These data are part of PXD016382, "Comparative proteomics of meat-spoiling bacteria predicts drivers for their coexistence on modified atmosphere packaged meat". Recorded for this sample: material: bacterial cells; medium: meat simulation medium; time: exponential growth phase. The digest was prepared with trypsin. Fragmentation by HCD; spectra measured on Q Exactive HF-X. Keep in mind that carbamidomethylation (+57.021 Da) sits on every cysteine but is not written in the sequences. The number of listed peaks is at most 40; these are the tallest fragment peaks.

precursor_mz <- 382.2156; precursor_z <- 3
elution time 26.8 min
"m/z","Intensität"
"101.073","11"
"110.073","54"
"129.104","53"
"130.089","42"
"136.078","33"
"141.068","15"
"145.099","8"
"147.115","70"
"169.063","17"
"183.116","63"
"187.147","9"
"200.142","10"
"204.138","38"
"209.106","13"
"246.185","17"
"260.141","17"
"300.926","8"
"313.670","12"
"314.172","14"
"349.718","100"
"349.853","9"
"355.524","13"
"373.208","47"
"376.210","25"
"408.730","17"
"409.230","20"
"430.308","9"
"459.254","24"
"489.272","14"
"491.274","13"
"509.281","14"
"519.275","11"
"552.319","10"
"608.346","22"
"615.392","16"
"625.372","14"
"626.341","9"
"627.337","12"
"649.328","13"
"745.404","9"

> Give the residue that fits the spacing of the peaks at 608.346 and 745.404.
Gap: 137.058 | Match: histidine (H) | Residue mass: 137.059

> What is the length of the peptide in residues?
The peptide is 10 residues long.

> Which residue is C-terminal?
K = lysine.

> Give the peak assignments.
147.115 = y(1) | 509.281 = y(4) | 608.346 = y(5) | 745.404 = y(6) | 373.208 = y(6)++ | 408.730 = y(7)++ | 459.254 = y(8)++ | 129.104 = y(1)-H2O | 130.089 = y(1)-NH3 | 519.275 = b(5)-H2O | 260.141 = b(5)-H2O++ | 409.230 = b(8)-H2O++ | 101.073 = a(1) | 200.142 = a(2) | 376.210 = prec-H2O+++ | 209.106 = internal AH | 110.073 = imm(H) | 136.078 = imm(Y)

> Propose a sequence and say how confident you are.
QVTAHVQAYK 99%

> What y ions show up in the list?
y1, y4, y5, y6, y7 and y8.

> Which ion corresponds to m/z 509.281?
m/z 509.281 is identified as y(4), representing the last 4 residues (QAYK), charge 1+.